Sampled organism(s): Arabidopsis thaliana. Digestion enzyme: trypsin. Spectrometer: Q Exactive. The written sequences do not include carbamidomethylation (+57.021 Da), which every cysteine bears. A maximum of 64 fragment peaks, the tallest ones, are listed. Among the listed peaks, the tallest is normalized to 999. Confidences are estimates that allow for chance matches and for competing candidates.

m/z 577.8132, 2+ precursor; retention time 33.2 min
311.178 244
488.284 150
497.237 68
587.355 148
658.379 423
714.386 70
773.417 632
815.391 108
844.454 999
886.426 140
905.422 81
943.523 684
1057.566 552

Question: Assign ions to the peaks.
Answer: 488.28 is y4, 587.36 is y5 +V, 773.42 is y7 +DA, 844.45 is y8 +A, 943.52 is y9 +V, 1057.57 is y10 +N, 497.24 is b5

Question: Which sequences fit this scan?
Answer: PNVADAVAELR, probability 0.99

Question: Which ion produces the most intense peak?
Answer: It is y8 at m/z 844.454: the last 8 residues (ADAVAELR), charge 1+.